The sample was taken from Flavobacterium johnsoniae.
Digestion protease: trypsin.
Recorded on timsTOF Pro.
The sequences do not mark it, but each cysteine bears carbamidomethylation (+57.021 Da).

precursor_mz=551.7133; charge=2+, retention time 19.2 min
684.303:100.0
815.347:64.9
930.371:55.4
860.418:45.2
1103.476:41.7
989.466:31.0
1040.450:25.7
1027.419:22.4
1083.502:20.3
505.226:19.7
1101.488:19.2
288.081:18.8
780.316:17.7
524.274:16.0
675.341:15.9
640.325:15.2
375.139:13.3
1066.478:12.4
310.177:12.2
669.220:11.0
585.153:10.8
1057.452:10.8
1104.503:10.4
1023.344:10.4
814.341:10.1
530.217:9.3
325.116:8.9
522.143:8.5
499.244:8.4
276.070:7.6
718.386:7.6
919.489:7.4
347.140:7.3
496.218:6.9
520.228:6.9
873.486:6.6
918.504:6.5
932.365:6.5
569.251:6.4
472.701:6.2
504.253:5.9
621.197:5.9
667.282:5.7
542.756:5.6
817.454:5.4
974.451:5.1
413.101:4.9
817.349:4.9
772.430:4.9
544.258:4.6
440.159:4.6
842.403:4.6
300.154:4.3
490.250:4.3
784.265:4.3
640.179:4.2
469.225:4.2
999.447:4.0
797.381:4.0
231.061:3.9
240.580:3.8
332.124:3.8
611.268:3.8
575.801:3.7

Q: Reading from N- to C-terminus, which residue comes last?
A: K, that is, lysine.

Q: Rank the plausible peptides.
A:
* GDDMCDVYK [0.99]

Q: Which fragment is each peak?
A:
310.177: y2
524.274: y4
684.303: y5
815.347: y6
930.371: y7
288.081: b3
667.282: y5-NH3

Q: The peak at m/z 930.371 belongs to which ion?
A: m/z 930.371 represents y7, namely the last 7 residues (DMCDVYK), charge 1+.